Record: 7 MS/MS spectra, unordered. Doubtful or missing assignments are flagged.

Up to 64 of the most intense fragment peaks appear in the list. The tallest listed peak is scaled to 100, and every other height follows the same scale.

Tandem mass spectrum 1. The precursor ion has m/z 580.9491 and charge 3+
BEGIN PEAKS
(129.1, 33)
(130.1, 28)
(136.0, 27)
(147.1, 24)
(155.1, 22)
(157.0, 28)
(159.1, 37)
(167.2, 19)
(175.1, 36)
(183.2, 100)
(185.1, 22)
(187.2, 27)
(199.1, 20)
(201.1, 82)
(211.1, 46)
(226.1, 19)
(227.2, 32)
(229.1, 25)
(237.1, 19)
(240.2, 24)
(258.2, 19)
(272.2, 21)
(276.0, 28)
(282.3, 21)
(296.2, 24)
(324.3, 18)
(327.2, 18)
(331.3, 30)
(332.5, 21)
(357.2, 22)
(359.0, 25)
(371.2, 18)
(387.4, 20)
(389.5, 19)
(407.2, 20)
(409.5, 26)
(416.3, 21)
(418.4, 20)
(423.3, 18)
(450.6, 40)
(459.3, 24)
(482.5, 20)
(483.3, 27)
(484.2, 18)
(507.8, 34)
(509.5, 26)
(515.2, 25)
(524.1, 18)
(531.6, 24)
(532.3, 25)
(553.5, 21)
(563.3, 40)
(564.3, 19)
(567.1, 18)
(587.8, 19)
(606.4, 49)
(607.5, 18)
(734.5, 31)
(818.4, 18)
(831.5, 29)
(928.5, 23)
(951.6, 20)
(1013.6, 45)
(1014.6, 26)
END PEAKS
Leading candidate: EVGSSGLLS[Phospho]PQFQGVR (probable, 95%)
Marked peaks:
BEGIN PEAKS
(129.1, 33) "unknown"
(130.1, 28) "unknown"
(136.0, 27) "unknown"
(147.1, 24) "unknown"
(155.1, 22) "unknown"
(157.0, 28) "unknown"
(159.1, 37) "unknown"
(167.2, 19) "unknown"
(175.1, 36) "y1"
(183.2, 100) "unknown"
(185.1, 22) "unknown"
(187.2, 27) "unknown"
(199.1, 20) "unknown"
(201.1, 82) "a2"
(211.1, 46) "unknown"
(226.1, 19) "unknown"
(227.2, 32) "unknown"
(229.1, 25) "b2"
(237.1, 19) "unknown"
(240.2, 24) "unknown"
(258.2, 19) "a3"
(272.2, 21) "unknown"
(276.0, 28) "unknown"
(282.3, 21) "unknown"
(296.2, 24) "unknown"
(324.3, 18) "unknown"
(327.2, 18) "unknown"
(331.3, 30) "y3"
(332.5, 21) "unknown"
(357.2, 22) "unknown"
(359.0, 25) "unknown"
(371.2, 18) "unknown"
(387.4, 20) "unknown"
(389.5, 19) "unknown"
(407.2, 20) "unknown"
(409.5, 26) "unknown"
(416.3, 21) "y7(2+)"
(418.4, 20) "unknown"
(423.3, 18) "unknown"
(450.6, 40) "unknown"
(459.3, 24) "y4"
(482.5, 20) "unknown"
(483.3, 27) "unknown"
(484.2, 18) "unknown"
(507.8, 34) "unknown"
(509.5, 26) "unknown"
(515.2, 25) "unknown"
(524.1, 18) "unknown"
(531.6, 24) "unknown"
(532.3, 25) "unknown"
(553.5, 21) "unknown"
(563.3, 40) "unknown"
(564.3, 19) "unknown"
(567.1, 18) "unknown"
(587.8, 19) "unknown"
(606.4, 49) "y5"
(607.5, 18) "y5+i"
(734.5, 31) "y6"
(818.4, 18) "unknown"
(831.5, 29) "y7"
(928.5, 23) "unknown"
(951.6, 20) "unknown"
(1013.6, 45) "y9-H3PO4"
(1014.6, 26) "y9-H3PO4+i"
END PEAKS

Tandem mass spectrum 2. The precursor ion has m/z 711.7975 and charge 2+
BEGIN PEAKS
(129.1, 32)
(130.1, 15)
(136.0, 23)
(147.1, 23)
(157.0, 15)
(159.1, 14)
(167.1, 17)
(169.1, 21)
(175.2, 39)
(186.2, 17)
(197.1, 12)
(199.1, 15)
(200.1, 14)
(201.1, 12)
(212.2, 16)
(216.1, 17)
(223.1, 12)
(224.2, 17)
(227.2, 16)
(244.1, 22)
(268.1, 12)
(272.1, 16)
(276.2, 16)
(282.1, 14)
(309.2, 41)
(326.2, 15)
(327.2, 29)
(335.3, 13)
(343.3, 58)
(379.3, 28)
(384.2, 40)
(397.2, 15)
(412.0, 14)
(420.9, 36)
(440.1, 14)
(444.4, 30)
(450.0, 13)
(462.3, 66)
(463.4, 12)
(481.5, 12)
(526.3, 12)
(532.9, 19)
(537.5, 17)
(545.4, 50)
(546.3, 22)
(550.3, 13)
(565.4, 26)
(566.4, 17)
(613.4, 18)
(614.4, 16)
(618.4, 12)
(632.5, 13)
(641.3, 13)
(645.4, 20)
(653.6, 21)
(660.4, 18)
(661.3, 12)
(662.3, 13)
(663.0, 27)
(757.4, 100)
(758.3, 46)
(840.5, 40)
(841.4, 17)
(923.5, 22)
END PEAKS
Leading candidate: [Gln->pyro-Glu]-QSQGTT[Phospho]PDTTPAR (probable, 95%)
Marked peaks:
BEGIN PEAKS
(129.1, 32) "unknown"
(130.1, 15) "unknown"
(136.0, 23) "unknown"
(147.1, 23) "unknown"
(157.0, 15) "unknown"
(159.1, 14) "unknown"
(167.1, 17) "unknown"
(169.1, 21) "unknown"
(175.2, 39) "y1"
(186.2, 17) "unknown"
(197.1, 12) "unknown"
(199.1, 15) "b2"
(200.1, 14) "unknown"
(201.1, 12) "unknown"
(212.2, 16) "unknown"
(216.1, 17) "unknown"
(223.1, 12) "unknown"
(224.2, 17) "unknown"
(227.2, 16) "unknown"
(244.1, 22) "unknown"
(268.1, 12) "unknown"
(272.1, 16) "unknown"
(276.2, 16) "unknown"
(282.1, 14) "unknown"
(309.2, 41) "b3-H2O"
(326.2, 15) "unknown"
(327.2, 29) "b3"
(335.3, 13) "unknown"
(343.3, 58) "y3"
(379.3, 28) "y7(2+)"
(384.2, 40) "b4"
(397.2, 15) "unknown"
(412.0, 14) "unknown"
(420.9, 36) "y8-H3PO4(2+)"
(440.1, 14) "unknown"
(444.4, 30) "y4"
(450.0, 13) "unknown"
(462.3, 66) "unknown"
(463.4, 12) "unknown"
(481.5, 12) "unknown"
(526.3, 12) "unknown"
(532.9, 19) "unknown"
(537.5, 17) "unknown"
(545.4, 50) "y5"
(546.3, 22) "y5+i"
(550.3, 13) "unknown"
(565.4, 26) "unknown"
(566.4, 17) "unknown"
(613.4, 18) "unknown"
(614.4, 16) "unknown"
(618.4, 12) "unknown"
(632.5, 13) "unknown"
(641.3, 13) "unknown"
(645.4, 20) "unknown"
(653.6, 21) "unknown"
(660.4, 18) "y6"
(661.3, 12) "unknown"
(662.3, 13) "unknown"
(663.0, 27) "prec-H3PO4(2+)"
(757.4, 100) "y7"
(758.3, 46) "y7+i"
(840.5, 40) "y8-H3PO4"
(841.4, 17) "y8-H3PO4+i"
(923.5, 22) "unknown"
END PEAKS

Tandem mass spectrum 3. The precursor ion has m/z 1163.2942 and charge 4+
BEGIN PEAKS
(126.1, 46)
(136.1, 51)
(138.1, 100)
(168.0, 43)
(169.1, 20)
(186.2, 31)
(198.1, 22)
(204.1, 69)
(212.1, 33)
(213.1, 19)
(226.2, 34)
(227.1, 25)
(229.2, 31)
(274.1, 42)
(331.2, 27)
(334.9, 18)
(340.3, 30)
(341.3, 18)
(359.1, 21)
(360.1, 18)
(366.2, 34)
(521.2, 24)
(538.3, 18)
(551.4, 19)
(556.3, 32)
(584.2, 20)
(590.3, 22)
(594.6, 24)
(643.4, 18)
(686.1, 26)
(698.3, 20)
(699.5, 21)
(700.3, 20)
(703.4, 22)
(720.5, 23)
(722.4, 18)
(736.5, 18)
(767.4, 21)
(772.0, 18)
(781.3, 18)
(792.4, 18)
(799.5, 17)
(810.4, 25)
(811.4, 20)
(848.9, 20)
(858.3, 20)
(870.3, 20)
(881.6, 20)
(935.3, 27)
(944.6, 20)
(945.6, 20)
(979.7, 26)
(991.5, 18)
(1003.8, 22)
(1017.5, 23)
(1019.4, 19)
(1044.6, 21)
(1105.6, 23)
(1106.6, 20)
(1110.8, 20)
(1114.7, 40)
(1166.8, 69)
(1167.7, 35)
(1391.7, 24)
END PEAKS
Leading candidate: unassigned

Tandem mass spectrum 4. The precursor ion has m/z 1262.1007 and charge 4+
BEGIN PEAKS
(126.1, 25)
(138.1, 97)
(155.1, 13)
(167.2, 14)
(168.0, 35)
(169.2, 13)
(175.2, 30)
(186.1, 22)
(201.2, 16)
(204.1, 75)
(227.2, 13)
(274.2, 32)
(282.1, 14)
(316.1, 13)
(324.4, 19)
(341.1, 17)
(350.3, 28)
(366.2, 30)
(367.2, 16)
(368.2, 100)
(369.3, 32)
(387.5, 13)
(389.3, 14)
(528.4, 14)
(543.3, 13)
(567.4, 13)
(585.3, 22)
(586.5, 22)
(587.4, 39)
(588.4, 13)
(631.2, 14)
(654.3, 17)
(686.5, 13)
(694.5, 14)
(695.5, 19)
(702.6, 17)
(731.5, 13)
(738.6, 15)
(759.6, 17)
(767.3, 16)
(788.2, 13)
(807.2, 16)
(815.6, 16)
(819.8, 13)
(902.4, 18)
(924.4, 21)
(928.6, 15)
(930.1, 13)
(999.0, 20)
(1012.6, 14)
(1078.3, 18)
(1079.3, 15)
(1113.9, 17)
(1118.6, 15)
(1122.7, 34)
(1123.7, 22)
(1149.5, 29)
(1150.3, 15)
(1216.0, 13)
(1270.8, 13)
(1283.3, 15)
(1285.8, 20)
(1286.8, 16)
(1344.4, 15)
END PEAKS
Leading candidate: no confident match

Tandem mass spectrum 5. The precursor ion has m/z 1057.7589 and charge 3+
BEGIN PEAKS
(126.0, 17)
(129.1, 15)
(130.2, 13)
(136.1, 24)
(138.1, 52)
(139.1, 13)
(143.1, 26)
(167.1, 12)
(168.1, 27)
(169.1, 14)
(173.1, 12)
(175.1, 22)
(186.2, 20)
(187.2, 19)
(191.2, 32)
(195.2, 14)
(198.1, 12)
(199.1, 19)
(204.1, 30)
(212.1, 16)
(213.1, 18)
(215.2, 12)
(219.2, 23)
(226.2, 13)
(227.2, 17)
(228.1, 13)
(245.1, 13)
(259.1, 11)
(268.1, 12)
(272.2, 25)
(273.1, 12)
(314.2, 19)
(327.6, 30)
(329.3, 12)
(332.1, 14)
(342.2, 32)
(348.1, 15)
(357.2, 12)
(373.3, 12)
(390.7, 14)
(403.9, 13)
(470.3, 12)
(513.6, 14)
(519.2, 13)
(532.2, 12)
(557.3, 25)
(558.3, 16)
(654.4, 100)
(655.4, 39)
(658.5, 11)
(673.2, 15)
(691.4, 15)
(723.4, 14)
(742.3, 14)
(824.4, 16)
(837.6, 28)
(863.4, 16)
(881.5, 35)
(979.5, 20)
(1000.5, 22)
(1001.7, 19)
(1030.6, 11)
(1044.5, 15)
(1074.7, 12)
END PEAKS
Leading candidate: none found

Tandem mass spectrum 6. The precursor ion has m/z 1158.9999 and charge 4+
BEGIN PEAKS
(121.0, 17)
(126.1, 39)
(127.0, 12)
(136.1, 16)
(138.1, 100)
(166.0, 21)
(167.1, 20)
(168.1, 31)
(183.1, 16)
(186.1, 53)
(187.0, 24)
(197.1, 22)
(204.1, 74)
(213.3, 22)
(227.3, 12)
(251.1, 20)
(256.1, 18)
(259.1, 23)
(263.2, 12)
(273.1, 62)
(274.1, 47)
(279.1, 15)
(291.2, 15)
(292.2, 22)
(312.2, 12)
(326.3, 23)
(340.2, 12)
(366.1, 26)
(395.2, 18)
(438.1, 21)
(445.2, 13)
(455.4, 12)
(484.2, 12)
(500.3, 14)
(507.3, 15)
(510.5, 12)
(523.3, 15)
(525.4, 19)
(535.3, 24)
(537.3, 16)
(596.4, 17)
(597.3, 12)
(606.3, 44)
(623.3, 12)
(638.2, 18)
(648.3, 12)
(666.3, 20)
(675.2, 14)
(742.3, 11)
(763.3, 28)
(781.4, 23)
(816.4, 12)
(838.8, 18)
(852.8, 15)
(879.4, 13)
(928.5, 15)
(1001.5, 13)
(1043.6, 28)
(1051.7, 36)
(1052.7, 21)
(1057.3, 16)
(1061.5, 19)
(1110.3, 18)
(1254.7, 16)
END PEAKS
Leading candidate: unassigned

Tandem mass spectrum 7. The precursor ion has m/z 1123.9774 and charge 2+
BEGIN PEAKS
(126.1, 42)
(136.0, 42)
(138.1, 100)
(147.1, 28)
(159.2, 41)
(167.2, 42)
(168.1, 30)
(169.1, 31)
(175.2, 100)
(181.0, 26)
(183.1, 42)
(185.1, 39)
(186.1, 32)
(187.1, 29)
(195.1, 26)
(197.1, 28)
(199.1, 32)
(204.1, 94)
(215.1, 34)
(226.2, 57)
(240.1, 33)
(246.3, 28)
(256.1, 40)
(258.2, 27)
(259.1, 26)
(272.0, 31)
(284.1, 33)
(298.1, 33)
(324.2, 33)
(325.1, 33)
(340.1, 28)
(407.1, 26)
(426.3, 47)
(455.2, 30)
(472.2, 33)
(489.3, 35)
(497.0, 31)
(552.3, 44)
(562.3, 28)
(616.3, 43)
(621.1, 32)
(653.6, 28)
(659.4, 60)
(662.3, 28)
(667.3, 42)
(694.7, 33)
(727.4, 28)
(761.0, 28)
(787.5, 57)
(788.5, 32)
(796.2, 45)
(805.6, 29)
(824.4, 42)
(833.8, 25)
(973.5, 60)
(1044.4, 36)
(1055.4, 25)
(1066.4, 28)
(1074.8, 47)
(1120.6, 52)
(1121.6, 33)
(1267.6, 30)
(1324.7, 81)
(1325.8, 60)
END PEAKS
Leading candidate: none found

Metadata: Organism of origin: Mus musculus. Instrument for these spectra: Orbitrap Fusion Lumos. Expect fragment mass errors of up to 0.5 m/z.